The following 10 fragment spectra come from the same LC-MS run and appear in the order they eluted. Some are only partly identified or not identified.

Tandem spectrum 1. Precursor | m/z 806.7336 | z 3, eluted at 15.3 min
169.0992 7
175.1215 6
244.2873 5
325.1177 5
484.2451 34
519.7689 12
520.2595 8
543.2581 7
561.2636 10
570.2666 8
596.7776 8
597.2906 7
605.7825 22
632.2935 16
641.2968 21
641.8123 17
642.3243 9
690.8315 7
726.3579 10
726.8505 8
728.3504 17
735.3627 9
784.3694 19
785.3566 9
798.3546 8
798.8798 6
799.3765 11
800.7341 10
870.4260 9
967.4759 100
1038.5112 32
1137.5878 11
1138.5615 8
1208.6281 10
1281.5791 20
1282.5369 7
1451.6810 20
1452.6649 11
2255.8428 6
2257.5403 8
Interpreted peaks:
* 175.12 = y1
* 543.26 = y5
* 728.35 = y7
* 799.38 = y8
* 870.43 = y9
* 967.48 = y10
* 484.25 = y10²⁺
* 1038.51 = y11
* 519.77 = y11²⁺
* 1137.59 = y12
* 1208.63 = y13
* 784.37 = b7
* 570.27 = b12²⁺
* 605.78 = b13²⁺
* 1281.58 = b14
* 641.30 = b14²⁺
* 690.83 = b15²⁺
* 1451.68 = b16
* 726.36 = b16²⁺
* 561.26 = b12-H2O²⁺
* 596.78 = b13-H2O²⁺
* 632.29 = b14-H2O²⁺
* 800.73 = precursor-H2O³⁺
* 169.10 = int. AP
Top hit: ERQPDGTPGGSGAAVAPAAGQGSHSR
ID confidence: fairly high, 90%

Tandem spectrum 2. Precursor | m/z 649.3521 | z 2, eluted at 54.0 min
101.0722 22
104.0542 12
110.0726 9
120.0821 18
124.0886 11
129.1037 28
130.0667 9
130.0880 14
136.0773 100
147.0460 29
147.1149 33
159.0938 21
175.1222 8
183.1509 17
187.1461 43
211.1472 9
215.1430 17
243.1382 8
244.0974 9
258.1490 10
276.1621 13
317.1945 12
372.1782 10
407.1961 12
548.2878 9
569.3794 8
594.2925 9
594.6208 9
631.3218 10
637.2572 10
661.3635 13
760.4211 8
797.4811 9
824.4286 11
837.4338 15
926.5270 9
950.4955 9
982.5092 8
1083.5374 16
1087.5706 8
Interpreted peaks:
* 175.12 = y1
* 569.38 = y5
* 797.48 = y7
* 926.53 = y8
* 244.10 = b3
Top hit: DGAGAEEVLAPLR
ID confidence: fairly high, 90%

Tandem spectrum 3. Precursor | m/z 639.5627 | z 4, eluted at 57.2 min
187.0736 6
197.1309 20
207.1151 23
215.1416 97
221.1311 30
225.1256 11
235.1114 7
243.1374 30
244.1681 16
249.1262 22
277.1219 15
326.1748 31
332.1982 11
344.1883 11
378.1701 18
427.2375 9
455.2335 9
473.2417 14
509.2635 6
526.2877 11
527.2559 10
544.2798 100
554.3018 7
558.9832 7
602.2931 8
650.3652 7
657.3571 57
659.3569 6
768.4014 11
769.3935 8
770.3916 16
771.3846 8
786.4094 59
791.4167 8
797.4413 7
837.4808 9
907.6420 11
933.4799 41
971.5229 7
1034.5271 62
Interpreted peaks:
* 770.39 = y7
* 235.11 = b2
* 277.12 = y5-NH3²⁺
* 207.12 = a2
Top hit: AYDADSSDIDKLQYSILSGNDHK
ID confidence: low, 60%

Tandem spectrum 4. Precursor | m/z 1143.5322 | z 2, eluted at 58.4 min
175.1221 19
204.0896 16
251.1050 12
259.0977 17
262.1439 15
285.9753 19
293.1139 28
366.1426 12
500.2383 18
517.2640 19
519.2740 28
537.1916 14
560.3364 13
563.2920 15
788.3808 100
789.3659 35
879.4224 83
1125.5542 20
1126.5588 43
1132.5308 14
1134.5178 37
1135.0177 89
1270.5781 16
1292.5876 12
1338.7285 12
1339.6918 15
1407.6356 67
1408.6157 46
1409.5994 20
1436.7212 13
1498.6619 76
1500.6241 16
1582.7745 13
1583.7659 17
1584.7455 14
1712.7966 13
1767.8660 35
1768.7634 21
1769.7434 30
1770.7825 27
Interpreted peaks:
* 175.12 = y1
* 517.26 = y4
* 879.42 = y7
* 1270.58 = y10
* 1498.66 = y12
* 519.27 = b5
* 788.38 = b8
* 1292.59 = b12
* 1407.64 = b13
* 500.24 = y4-NH3
* 1134.52 = precursor-H2O²⁺
* 1135.02 = precursor-NH3²⁺
Top hit: SGFARPGDVEFEDFSQPMNR
ID confidence: fairly high, 90%

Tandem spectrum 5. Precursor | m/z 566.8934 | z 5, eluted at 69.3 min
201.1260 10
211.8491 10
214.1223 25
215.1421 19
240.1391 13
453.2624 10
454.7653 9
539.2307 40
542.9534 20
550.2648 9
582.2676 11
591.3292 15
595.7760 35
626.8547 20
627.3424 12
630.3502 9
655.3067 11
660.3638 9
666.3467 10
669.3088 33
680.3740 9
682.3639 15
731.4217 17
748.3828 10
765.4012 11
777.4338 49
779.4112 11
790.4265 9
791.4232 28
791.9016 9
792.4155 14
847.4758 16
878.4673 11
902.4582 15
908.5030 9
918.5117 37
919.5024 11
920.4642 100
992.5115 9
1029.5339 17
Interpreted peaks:
* 680.37 = y5
* 777.43 = y6
* 453.26 = y7²⁺
* 591.33 = y9²⁺
* 626.85 = y10²⁺
* 539.23 = b9²⁺
* 595.78 = b10²⁺
* 669.31 = b11²⁺
* 682.36 = y11-NH3²⁺
Top hit: MEHVQADHELFLQAFEKPTQIYR
ID confidence: fairly high, 90%

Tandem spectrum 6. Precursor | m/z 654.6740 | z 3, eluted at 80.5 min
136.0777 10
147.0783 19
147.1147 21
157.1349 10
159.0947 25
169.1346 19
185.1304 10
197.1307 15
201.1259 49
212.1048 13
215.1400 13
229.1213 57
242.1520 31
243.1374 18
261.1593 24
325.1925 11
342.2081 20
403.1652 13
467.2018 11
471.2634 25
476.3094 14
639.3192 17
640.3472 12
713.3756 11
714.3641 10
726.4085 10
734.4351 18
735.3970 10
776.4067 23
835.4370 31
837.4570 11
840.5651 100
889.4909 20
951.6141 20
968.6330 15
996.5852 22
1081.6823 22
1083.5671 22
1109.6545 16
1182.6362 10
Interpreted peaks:
* 147.11 = y1
* 261.16 = y2
* 776.41 = y6
* 889.49 = y7
* 242.15 = b2
Top hit: QLSAQGQMTQLC(cam)ELINK
ID confidence: fairly high, 90%

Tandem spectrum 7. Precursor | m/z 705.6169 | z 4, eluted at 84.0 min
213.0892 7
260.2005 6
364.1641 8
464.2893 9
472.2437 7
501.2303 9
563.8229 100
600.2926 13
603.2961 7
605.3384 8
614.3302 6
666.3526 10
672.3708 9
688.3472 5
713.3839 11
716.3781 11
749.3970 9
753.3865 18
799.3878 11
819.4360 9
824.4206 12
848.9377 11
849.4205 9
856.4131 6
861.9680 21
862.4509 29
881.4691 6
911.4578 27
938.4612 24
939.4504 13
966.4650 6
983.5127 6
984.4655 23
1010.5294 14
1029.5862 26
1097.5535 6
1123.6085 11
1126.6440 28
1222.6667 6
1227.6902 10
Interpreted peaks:
* 260.20 = y2
* 464.29 = y4
* 666.35 = y6
* 753.39 = y7
* 824.42 = y8
* 911.46 = y9
* 1010.53 = y10
* 1123.61 = y11
* 1222.67 = y12
* 861.97 = y16²⁺
* 984.47 = b8
* 1097.55 = b9
* 799.39 = b13²⁺
* 848.94 = b14²⁺
* 603.30 = b5-H2O
* 966.47 = b8-H2O
* 364.16 = int. PEH
* 501.23 = int. PEHH
* 600.29 = int. PEHHV
* 713.38 = int. PEHHVI
Top hit: VKDMFSFEIPEHHVIVSASSDGFIK
ID confidence: fairly high, 90%

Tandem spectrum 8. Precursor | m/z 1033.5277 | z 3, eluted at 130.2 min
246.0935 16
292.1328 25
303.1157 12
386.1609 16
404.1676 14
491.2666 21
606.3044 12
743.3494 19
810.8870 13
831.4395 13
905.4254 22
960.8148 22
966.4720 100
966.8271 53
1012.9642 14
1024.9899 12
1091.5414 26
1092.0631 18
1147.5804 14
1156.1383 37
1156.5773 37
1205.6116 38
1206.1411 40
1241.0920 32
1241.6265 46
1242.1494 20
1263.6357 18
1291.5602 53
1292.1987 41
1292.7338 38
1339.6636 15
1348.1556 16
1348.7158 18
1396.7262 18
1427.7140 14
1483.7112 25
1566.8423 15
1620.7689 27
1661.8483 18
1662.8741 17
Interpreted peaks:
* 491.27 = y4
* 743.35 = y6
* 1339.66 = y12
* 1483.71 = y14
* 1620.77 = y15
* 810.89 = y15²⁺
* 1091.54 = y20²⁺
* 1205.61 = y22²⁺
* 246.09 = b2
* 303.12 = b3
* 404.17 = b4
* 1147.58 = y21-NH3²⁺
Top hit: MNGTLTAVESFLTIHSGPEGLSIHDGTWK
ID confidence: fairly high, 90%

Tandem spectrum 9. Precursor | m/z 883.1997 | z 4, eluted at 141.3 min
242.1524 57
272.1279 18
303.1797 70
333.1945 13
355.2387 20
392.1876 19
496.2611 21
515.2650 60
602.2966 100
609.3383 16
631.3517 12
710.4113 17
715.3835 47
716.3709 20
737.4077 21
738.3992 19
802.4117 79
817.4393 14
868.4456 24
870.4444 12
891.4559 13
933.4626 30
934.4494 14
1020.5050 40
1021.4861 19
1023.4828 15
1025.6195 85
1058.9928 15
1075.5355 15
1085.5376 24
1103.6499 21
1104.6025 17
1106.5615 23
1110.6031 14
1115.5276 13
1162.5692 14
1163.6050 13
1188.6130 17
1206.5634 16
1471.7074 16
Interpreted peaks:
* 303.18 = y2
* 515.27 = y4
* 602.30 = y5
* 715.38 = y6
* 802.41 = y7
* 933.46 = y8
* 1020.51 = y9
* 1206.56 = y10
* 242.15 = b2
* 355.24 = b3
* 817.44 = b7
* 1075.54 = b10
* 1188.61 = b11
* 1162.57 = b22²⁺
* 392.19 = int. LYD
Top hit: LQLYDLASGNLLETIDAHDGALWSMSLSPDQR
ID confidence: fairly high, 90%

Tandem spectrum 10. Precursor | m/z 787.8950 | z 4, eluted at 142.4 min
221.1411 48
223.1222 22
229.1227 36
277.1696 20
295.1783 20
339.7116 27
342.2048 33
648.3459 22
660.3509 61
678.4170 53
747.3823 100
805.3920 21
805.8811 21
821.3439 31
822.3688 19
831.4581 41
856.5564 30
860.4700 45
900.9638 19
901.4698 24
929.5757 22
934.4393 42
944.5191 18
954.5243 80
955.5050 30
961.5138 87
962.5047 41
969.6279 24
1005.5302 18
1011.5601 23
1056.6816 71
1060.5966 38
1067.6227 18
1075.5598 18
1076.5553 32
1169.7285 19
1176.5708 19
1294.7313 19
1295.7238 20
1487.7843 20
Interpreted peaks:
* 660.35 = y6
* 747.38 = y7
* 860.47 = y8
* 961.51 = y9
* 1060.60 = y10
* 1487.78 = y14
* 900.96 = y17²⁺
* 821.34 = b8
* 934.44 = b9
* 1176.57 = b11
* 901.47 = y17²⁺ M+1
Top hit: MGMEAVMALLEATPDTPAC(cam)VVTLSGNQSVR
ID confidence: low, 60%

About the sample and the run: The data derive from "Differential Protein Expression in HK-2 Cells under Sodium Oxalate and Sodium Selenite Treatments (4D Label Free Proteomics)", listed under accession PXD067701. The biological material was derived from Homo sapiens. The enzyme used for digestion was trypsin. Instrument: Q Exactive (fragmentation by HCD).